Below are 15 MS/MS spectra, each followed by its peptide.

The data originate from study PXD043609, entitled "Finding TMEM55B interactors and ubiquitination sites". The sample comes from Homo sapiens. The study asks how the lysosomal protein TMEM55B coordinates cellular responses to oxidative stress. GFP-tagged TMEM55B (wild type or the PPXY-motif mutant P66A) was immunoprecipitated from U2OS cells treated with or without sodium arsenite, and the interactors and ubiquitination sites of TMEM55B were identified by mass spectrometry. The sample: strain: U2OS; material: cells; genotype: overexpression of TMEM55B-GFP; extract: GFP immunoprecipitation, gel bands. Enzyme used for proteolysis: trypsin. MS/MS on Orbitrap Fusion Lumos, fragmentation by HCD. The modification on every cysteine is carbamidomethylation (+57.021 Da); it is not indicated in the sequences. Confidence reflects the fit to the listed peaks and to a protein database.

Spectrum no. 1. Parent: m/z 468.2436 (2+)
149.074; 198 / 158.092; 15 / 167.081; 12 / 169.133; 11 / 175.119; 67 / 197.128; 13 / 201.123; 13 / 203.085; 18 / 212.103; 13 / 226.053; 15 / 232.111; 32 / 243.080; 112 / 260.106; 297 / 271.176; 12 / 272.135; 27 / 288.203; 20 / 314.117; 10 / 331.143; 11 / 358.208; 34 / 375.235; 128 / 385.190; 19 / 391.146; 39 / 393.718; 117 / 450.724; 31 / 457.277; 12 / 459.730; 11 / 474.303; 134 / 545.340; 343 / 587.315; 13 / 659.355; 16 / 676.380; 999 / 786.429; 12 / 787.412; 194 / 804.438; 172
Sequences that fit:
* MQMAVSLR (99%)
Labelled peaks:
mz,ion
158.09,y1-NH3+
175.12,y1+
201.12,internal-SL
203.09,internal-MA
232.11,a2+
243.08,b2-NH3+
260.11,b2+
271.18,y2-NH3+
288.20,y2+
331.14,internal-QMA
358.21,y3-NH3+
375.24,y3+
391.15,b3+
393.72,y7-H2O++
457.28,y4-NH3+
459.73,precursor-NH3++
474.30,y4+
545.34,y5+
659.36,y6-NH3+
676.38,y6+
786.43,y7-H2O+
787.41,y7-NH3+
804.44,y7+

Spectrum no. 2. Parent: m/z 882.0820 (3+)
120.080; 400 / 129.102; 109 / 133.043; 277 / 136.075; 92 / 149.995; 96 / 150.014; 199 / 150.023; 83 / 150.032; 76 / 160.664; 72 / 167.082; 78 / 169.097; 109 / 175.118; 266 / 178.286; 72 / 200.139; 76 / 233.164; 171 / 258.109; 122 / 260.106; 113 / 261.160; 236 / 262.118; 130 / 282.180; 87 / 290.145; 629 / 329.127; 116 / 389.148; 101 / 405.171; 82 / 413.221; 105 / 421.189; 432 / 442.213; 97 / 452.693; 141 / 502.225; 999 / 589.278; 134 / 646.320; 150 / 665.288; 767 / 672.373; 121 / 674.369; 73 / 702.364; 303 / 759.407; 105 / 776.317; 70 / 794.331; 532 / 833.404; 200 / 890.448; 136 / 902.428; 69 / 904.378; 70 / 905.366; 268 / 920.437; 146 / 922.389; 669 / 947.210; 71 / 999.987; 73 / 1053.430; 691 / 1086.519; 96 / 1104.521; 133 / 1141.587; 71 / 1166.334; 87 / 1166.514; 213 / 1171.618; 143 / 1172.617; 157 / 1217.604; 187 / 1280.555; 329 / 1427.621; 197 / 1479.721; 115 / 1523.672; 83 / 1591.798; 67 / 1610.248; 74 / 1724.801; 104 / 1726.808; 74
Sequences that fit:
* FLCPAIMSPSLFNLMQEYPDDR (99%)
Labelled peaks:
mz,ion
120.08,immonium F
133.04,immonium C(cam)
136.08,immonium Y
169.10,internal-PA
175.12,y1+
233.16,a2+
258.11,internal-QE
260.11,internal-MQ
261.16,b2+
262.12,internal-FN
282.18,internal-PAI
290.15,y2+
329.13,internal-CPA
389.15,internal-MQE
405.17,y3+
413.22,internal-PAIM
421.19,b3+
442.21,internal-LCPA
452.69,y7-H2O++
502.23,y4+
589.28,b5+
665.29,y5+
672.37,internal-PSLFNL
674.37,a6+
702.36,b6+
776.32,y6-H2O+
794.33,y6+
833.40,b7+
902.43,b8-H2O+
904.38,y7-H2O+
905.37,y7-NH3+
920.44,b8+
922.39,y7+
1053.43,y8+
1086.52,b10-H2O+
1104.52,b10+
1166.51,y9+
1217.60,b11+
1280.56,y10+
1427.62,y11+
1523.67,y12-NH3+
1591.80,b14+
1724.80,y14+

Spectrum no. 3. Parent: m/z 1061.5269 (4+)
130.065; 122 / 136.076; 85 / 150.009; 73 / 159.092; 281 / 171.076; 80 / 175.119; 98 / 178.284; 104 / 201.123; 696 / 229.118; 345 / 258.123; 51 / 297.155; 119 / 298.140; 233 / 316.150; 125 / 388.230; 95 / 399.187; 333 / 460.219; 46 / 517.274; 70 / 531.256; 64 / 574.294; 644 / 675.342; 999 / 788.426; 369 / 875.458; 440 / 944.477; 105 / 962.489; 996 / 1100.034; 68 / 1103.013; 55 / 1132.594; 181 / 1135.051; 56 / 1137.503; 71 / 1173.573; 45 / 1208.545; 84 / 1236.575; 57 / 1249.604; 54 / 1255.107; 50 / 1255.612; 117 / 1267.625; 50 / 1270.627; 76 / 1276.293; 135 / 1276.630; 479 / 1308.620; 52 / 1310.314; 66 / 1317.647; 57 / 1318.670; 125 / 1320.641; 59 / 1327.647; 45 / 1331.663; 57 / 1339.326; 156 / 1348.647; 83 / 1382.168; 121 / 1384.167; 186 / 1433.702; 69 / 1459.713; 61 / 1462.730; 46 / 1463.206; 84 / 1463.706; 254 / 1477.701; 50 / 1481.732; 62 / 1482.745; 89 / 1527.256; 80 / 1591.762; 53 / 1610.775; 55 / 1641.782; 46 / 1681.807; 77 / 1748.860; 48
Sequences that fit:
* DLSTPAQYALMEKDALQVAQEMKAEYWAVSSLTGENVR (90%)
Labelled peaks:
mz,ion
136.08,immonium Y
159.09,immonium W
175.12,y1+
201.12,a2+
229.12,b2+
258.12,internal-WA
297.16,internal-PAQ
298.14,b3-H2O+
316.15,b3+
388.23,y3+
399.19,b4-H2O+
460.22,internal-PAQY
517.27,y4+
531.26,internal-PAQYA
574.29,y5+
675.34,y6+
788.43,y7+
875.46,y8+
944.48,y9-H2O+
962.49,y9+
1132.59,y11+
1135.05,y20++
1276.29,y34+++
1276.63,y34+++ 13C
1318.67,y12+
1331.66,y24-H2O++
1463.21,b26++
1463.71,b26++ 13C
1481.73,y13+
1482.75,y13+ 13C
1591.76,b28++
1610.78,y14+
1681.81,y15+

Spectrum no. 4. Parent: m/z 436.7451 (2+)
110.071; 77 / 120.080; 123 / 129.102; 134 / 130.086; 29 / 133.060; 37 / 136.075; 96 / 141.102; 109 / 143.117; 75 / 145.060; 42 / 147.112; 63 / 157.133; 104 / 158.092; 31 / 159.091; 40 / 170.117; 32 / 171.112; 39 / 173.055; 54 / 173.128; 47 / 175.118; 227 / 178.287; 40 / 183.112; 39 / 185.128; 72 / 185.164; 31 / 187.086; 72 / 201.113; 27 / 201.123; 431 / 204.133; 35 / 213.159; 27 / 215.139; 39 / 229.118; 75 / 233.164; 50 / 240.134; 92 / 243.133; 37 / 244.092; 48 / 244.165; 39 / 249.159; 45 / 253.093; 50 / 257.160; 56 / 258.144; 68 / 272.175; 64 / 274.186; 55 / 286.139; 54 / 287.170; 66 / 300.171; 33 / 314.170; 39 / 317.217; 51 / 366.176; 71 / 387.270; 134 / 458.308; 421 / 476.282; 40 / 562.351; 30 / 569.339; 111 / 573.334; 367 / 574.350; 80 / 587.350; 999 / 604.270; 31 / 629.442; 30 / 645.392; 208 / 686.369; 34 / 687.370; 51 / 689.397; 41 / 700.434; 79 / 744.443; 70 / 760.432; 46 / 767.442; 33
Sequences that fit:
* DGIEALVR (99%)
Labelled peaks:
mz,ion
145.06,a2+
158.09,y1-NH3+
173.06,b2+
175.12,y1+
257.16,y2-NH3+
258.14,a3+
274.19,y2+
286.14,b3+
314.17,internal-IEA
387.27,y3+
458.31,y4+
569.34,y5-H2O+
587.35,y5+
700.43,y6+

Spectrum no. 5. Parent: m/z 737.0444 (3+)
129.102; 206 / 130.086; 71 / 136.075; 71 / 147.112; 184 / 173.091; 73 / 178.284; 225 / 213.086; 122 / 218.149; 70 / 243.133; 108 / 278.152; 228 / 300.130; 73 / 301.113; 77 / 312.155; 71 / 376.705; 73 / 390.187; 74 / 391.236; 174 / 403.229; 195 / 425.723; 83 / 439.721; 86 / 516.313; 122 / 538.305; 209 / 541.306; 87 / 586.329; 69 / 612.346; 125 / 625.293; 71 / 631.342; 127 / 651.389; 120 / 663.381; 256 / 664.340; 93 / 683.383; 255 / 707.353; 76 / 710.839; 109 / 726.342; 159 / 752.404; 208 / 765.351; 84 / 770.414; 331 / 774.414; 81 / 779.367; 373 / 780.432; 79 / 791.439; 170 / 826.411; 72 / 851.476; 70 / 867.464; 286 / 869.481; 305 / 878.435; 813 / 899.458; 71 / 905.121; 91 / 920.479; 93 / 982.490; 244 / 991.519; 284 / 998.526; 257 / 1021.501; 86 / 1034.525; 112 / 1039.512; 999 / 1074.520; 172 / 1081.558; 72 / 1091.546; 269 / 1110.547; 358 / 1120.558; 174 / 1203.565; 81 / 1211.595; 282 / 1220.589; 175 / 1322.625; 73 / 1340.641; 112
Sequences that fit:
* KNGQLAASVETAGDSELFLMK (99%)
Labelled peaks:
mz,ion
129.10,y1-H2O+
130.09,y1-NH3+
147.11,y1+
173.09,internal-TA
243.13,internal-EL
278.15,y2+
300.13,internal-NGQ
376.71,b8-H2O++
391.24,y3+
425.72,y7-NH3++
538.31,y4+
541.31,b5+
612.35,b6+
651.39,y5+
683.38,b7+
752.40,b8-H2O+
770.41,b8+
780.43,y6+
851.48,b9-H2O+
867.46,y7+
869.48,b9+
982.49,y8+
998.53,b10+
1021.50,y9-H2O+
1039.51,y9+
1081.56,b11-H2O+
1110.55,y10+
1211.60,y11+
1322.63,y12-H2O+
1340.64,y12+

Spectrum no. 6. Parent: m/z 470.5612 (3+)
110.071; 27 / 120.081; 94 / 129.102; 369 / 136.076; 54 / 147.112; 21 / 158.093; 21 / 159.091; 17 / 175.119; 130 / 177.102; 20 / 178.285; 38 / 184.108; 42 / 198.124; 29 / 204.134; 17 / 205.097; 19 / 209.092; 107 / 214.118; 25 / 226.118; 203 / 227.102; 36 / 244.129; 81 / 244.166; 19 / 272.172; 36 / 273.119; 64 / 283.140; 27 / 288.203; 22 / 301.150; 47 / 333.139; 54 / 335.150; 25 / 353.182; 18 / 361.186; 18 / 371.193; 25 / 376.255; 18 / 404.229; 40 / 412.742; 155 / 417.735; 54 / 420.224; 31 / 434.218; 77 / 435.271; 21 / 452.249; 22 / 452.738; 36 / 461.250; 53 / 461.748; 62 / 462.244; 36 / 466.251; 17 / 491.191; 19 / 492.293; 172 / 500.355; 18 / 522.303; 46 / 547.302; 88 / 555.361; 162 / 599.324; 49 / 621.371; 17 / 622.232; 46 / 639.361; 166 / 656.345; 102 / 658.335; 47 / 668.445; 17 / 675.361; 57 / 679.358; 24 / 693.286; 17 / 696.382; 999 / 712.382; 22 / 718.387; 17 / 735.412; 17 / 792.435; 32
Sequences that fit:
* SKDCMLQIVCR (90%)
Labelled peaks:
mz,ion
158.09,y1-NH3+
175.12,y1+
198.12,b2-H2O+
335.15,y2+
434.22,y3+
491.19,b4+
547.30,y4+
622.23,b5+
658.34,y5-NH3+
675.36,y5+

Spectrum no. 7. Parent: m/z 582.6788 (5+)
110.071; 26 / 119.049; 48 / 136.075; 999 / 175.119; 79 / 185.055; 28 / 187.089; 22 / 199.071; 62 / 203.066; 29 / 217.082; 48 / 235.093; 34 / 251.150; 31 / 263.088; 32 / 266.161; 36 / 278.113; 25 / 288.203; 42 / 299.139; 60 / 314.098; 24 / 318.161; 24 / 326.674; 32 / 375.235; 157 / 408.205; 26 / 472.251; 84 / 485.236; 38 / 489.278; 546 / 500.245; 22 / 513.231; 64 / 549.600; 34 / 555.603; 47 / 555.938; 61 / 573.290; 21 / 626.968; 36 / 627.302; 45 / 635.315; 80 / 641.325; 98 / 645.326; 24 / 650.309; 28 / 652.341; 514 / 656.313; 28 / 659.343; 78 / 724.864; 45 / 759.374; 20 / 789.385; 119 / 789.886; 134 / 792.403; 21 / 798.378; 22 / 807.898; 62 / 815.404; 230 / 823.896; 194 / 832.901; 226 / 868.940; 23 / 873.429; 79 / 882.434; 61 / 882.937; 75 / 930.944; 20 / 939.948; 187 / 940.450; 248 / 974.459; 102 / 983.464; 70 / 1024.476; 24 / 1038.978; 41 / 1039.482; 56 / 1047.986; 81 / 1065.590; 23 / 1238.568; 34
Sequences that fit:
* MMLHKPITLHDMESVDSEYYNSLR (99%)
Labelled peaks:
mz,ion
110.07,immonium H
136.08,immonium Y
175.12,y1+
185.06,internal-DS-H2O
199.07,internal-ES-H2O
203.07,internal-DS
217.08,internal-ES
235.09,a2+
251.15,internal-LH
263.09,b2+
266.16,internal-HK
278.11,internal-YN
288.20,y2+
318.16,y5-NH3++
326.67,y5++
375.24,y3+
408.21,y6++
472.25,y4-NH3+
485.24,a4+
489.28,y4+
513.23,b4+
555.60,b14+++
555.94,b14+++ 13C
626.97,b16+++
627.30,b16+++ 13C
635.32,y5-NH3+
641.33,b5+
652.34,y5+
659.34,b11++
724.86,b12++
789.39,b13++
789.89,b13++ 13C
798.38,y6-NH3+
815.40,y6+
823.90,b14-H2O++
832.90,b14++
873.43,b15-H2O++
882.43,b15++
882.94,b15++ 13C
930.94,b16-H2O++
939.95,b16++
940.45,b16++ 13C
974.46,b17-H2O++
983.46,b17++
1038.98,b18-H2O++
1039.48,b18-NH3++
1047.99,b18++
1065.59,b9+

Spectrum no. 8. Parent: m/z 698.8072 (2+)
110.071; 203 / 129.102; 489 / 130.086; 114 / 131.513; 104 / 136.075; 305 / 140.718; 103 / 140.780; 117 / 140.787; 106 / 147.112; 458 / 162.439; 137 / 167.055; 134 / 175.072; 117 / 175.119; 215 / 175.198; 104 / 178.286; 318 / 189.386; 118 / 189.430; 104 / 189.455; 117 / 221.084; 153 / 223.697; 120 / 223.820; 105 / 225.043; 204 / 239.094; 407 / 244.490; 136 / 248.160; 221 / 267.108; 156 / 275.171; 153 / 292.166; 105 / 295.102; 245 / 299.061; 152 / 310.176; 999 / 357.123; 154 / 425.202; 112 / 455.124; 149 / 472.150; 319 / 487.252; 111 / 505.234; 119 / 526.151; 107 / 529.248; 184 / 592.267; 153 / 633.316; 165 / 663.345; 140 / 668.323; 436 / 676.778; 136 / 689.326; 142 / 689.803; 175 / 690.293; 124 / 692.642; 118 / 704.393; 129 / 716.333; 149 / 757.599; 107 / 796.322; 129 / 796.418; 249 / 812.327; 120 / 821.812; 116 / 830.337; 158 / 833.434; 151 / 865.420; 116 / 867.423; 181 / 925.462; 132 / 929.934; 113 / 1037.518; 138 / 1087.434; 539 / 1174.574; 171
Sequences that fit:
* [-17.0265]-QMNDEKTAADYK (99%)
Labelled peaks:
mz,ion
129.10,y1-H2O+
130.09,y1-NH3+
136.08,immonium Y
147.11,y1+
292.17,y2-H2O+
310.18,y2+
357.12,b3+
425.20,y3+
455.12,b4-NH3+
472.15,b4+
668.32,y6+
689.80,precursor-H2O++
690.29,precursor-NH3++
796.42,y7+
812.33,b7-H2O+
830.34,b7+
925.46,y8+
1087.43,b10+

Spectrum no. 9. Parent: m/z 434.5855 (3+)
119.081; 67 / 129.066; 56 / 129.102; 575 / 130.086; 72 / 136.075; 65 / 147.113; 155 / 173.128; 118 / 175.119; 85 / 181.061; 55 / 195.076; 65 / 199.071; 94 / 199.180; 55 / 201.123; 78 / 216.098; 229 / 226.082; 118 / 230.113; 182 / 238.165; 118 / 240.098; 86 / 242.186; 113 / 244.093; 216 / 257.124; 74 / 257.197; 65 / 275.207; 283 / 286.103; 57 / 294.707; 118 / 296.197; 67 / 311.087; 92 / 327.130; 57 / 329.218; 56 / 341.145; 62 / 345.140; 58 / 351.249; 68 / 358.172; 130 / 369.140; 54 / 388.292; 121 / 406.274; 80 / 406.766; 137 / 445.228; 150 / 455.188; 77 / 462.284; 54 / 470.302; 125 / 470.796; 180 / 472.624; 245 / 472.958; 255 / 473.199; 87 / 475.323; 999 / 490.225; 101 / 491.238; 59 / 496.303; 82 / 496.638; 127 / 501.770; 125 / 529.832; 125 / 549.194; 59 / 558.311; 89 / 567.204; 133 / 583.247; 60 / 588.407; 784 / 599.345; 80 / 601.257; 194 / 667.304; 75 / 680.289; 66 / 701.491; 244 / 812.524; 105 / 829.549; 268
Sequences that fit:
* NETQQIISLKK (98%)
Labelled peaks:
mz,ion
129.10,y1-H2O+
130.09,y1-NH3+
147.11,y1+
173.13,internal-IS-CO
201.12,internal-IS
216.10,a2+
226.08,b2-H2O+
230.11,internal-TQ
238.17,y4++
242.19,internal-LK
244.09,b2+
257.12,internal-QQ
257.20,y2-H2O+
275.21,y2+
294.71,y5++
327.13,b3-H2O+
329.22,internal-SLK
345.14,b3+
351.25,y6++
358.17,internal-TQQ
388.29,y3+
406.27,y7-H2O++
406.77,y7-NH3++
455.19,b4-H2O+
470.30,y8-H2O++
470.80,y8-NH3++
473.20,b4+
475.32,y4+
529.83,y9++
583.25,b5-H2O+
588.41,y5+
601.26,b5+
701.49,y6+
812.52,y7-NH3+
829.55,y7+

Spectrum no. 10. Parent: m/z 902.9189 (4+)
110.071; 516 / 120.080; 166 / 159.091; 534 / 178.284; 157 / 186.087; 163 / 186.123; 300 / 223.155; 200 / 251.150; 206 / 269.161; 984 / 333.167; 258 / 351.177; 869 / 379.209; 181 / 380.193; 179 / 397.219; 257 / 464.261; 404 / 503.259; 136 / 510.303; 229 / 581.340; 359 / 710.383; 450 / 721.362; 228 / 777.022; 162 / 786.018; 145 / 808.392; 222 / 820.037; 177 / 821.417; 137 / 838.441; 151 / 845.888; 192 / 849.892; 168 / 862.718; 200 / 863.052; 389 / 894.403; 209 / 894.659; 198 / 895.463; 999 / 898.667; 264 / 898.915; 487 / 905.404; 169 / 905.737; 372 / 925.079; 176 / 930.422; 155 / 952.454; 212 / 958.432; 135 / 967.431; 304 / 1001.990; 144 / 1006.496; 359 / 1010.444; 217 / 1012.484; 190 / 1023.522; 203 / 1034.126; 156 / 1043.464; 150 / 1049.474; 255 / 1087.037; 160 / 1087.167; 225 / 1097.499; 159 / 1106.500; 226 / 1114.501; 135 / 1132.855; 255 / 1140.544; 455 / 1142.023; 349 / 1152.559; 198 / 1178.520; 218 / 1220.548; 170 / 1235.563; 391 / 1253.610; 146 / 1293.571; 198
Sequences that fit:
* NVHIQESFGQWANTHRDDGYTEQGQEALQHL (99%)
Labelled peaks:
mz,ion
110.07,immonium H
120.08,immonium F
159.09,immonium W
186.09,internal-GQ
186.12,a2+
251.15,y2-H2O+
269.16,y2+
333.17,b3-H2O+
351.18,b3+
379.21,y3-H2O+
380.19,y3-NH3+
397.22,y3+
464.26,b4+
503.26,y9-H2O++
510.30,y4+
581.34,y5+
710.38,y6+
721.36,b6+
786.02,b20+++
808.39,b7+
821.42,y7-NH3+
838.44,y7+
862.72,b22+++
863.05,b22+++ 13C
895.46,y8+
898.67,precursor-NH3++++
898.92,precursor-NH3++++ 13C
905.40,b23+++
905.74,b23+++ 13C
930.42,y16++
1006.50,y9-NH3+
1012.48,b9+
1023.52,y9+
1049.47,y18++
1097.50,y19-H2O++
1106.50,y19++
1140.54,b10+
1142.02,y20++
1152.56,y10+
1178.52,b20++
1220.55,b21-NH3++
1253.61,y11+
1293.57,b22++

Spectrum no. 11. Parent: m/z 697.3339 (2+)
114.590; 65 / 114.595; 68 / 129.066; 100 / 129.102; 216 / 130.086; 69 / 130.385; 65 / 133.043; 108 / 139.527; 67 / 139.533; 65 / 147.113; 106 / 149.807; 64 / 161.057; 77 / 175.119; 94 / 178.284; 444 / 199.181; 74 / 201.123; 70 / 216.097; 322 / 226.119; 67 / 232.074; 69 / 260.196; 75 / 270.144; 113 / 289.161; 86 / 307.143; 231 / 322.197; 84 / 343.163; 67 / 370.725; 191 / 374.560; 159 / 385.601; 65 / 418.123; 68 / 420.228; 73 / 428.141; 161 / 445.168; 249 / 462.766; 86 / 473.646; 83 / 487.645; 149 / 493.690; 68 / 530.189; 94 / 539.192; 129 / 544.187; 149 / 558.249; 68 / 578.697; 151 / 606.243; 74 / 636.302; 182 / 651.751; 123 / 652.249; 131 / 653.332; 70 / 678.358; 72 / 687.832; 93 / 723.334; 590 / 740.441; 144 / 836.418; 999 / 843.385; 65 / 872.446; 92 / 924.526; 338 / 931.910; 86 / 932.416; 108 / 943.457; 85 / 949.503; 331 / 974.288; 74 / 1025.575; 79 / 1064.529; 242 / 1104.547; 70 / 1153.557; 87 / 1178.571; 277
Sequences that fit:
* TNNDILSSCEIK (99%)
Labelled peaks:
mz,ion
129.10,y1-H2O+
130.09,y1-NH3+
133.04,immonium C(cam)
147.11,y1+
201.12,internal-LS
216.10,b2+
260.20,y2+
343.16,internal-NDI
428.14,b4-NH3+
445.17,b4+
558.25,b5+
636.30,y5+
723.33,y6+
836.42,y7+
949.50,y8+
1064.53,y9+
1178.57,y10+

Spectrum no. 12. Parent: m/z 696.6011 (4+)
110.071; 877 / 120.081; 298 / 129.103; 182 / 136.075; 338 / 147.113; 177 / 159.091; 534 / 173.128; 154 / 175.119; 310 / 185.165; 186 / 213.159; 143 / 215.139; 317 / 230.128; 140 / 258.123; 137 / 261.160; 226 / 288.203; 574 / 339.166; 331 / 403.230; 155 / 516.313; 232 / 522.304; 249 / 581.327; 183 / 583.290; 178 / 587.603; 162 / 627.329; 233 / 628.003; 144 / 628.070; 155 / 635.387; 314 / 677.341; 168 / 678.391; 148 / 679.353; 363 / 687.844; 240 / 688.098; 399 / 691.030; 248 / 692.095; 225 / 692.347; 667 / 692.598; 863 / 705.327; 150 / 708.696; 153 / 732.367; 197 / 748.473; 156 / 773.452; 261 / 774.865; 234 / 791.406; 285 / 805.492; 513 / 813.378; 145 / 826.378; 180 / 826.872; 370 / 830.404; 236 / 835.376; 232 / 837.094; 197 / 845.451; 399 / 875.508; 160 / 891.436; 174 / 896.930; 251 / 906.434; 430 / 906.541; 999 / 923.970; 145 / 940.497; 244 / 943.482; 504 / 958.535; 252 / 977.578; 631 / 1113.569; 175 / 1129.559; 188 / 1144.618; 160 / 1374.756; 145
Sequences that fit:
* QFHFTGWPDHGVPYHATGLLSFIR (90%)
Labelled peaks:
mz,ion
110.07,immonium H
120.08,immonium F
136.08,immonium Y
159.09,immonium W
175.12,y1+
258.12,b2-H2O+
261.16,internal-FI
288.20,y2+
522.30,y4+
627.33,y17+++
635.39,y5+
692.10,precursor-H2O++++
692.35,precursor-NH3++++
692.60,precursor-NH3++++ 13C
705.33,b12++
748.47,y6+
805.49,y7+
826.38,b14-H2O++
826.87,b14-NH3++
835.38,b14++
906.54,y8+
940.50,y17++
977.58,y9+
1374.76,y12+

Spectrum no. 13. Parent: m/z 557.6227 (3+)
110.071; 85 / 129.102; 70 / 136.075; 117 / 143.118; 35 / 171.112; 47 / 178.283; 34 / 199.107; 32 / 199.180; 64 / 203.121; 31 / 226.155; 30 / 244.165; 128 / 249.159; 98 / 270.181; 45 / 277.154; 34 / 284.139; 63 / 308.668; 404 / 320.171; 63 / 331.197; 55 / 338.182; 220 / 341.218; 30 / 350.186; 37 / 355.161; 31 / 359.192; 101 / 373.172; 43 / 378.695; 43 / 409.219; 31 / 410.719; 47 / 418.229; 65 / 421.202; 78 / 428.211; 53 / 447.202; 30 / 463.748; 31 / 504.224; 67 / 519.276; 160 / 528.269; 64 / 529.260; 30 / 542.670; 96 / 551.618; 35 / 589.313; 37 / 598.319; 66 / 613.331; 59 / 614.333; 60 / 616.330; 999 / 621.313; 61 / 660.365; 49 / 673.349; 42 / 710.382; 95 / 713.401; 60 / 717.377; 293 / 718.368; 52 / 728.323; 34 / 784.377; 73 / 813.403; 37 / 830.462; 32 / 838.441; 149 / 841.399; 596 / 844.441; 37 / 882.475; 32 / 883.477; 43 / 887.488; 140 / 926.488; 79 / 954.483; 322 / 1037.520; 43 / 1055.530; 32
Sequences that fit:
* SLHPWYGITPTSSPK (99%)
Labelled peaks:
mz,ion
110.07,immonium H
129.10,y1-H2O+
136.08,immonium Y
143.12,internal-GI-CO
171.11,internal-GI
199.11,internal-TP
226.16,y2-H2O+
244.17,y2+
284.14,internal-PW
308.67,y6++
320.17,b3-H2O+
331.20,y3+
338.18,b3+
350.19,y7-H2O++
359.19,y7++
373.17,internal-PTSS
418.23,y4+
421.20,b7++
447.20,internal-PWY
504.22,internal-PWYG
519.28,y5+
528.27,b9++
551.62,precursor-H2O+++
598.32,y6-H2O+
616.33,y6+
621.31,b5+
717.38,y7+
784.38,b6+
813.40,a7+
830.46,y8+
841.40,b7+
887.49,y9+
926.49,a8+
954.48,b8+
1037.52,b9-H2O+
1055.53,b9+

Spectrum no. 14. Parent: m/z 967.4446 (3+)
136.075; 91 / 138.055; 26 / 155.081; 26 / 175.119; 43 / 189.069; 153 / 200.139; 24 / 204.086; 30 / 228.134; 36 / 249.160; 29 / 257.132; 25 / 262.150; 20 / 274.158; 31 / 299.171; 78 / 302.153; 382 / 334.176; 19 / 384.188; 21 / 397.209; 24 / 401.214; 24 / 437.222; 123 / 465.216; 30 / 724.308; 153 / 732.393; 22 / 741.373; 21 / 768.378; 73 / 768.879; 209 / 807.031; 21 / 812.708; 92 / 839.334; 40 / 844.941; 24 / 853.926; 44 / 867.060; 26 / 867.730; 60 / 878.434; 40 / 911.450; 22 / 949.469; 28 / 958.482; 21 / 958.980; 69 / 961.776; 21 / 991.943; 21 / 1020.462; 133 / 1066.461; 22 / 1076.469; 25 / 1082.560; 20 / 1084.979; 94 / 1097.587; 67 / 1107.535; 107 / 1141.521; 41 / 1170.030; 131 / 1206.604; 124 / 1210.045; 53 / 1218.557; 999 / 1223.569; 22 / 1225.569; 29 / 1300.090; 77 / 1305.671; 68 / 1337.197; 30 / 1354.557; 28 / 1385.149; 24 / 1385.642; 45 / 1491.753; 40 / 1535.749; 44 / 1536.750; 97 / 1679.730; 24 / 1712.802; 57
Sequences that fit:
* MGLYPGLEGFRPVEQCNLDYCPER (99%)
Labelled peaks:
mz,ion
136.08,immonium Y
155.08,internal-PG
175.12,y1+
189.07,b2+
200.14,internal-NL-CO
228.13,internal-NL
274.16,a3+
302.15,b3+
334.18,internal-GLY
384.19,y3-NH3+
397.21,internal-PGLE
401.21,y3+
437.22,a4+
465.22,b4+
724.31,y5+
839.33,y6+
867.06,y21+++
961.78,precursor-NH3+++
991.94,y15++
1020.46,y16++
1066.46,y8+
1076.47,y17-NH3++
1084.98,y17++
1141.52,y18++
1170.03,y19++
1210.05,y20-NH3++
1218.56,y20++
1300.09,y21++
1354.56,y10+
1385.15,y23++
1385.64,y23++ 13C

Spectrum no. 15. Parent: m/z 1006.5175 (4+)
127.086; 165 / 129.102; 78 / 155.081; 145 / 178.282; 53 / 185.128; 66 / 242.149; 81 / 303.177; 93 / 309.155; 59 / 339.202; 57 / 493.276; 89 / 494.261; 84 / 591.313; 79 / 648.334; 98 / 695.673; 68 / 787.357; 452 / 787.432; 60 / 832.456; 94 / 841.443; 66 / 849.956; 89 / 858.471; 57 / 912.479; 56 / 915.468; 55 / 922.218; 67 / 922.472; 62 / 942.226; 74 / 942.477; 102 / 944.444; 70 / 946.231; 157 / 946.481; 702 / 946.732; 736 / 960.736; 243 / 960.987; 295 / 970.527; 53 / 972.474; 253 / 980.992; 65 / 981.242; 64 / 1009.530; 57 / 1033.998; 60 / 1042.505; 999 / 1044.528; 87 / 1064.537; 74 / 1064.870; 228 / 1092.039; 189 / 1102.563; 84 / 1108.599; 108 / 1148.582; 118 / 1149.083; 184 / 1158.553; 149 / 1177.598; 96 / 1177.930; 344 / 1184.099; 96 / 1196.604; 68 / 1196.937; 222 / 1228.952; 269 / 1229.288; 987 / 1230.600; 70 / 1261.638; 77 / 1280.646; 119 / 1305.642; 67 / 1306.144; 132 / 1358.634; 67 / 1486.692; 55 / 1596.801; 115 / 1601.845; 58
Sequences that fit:
* LAGPPGPELPVAGEKNEALVPVNSSLQEAWGKPEEEQR (99%)
Labelled peaks:
mz,ion
185.13,b2+
242.15,b3+
303.18,y2+
309.16,internal-GPPG
339.20,b4+
493.28,b6+
494.26,internal-PGPEL
591.31,internal-PPGPEL
787.36,y6+
832.46,b9+
912.48,b19-NH3++
944.44,y16++
946.23,y35++++
970.53,b20++
972.47,y8+
1034.00,y18-NH3++
1042.51,y18++
1064.54,y29+++
1064.87,y29+++ 13C
1092.04,y19++
1148.58,y20++
1149.08,y20++ 13C
1158.55,y9+
1177.60,y32+++
1177.93,y32+++ 13C
1184.10,y21++
1196.60,y33+++
1196.94,y33+++ 13C
1228.95,y34+++
1229.29,y34+++ 13C
1305.64,y23++
1306.14,y23++ 13C
1358.63,y11+
1486.69,y12+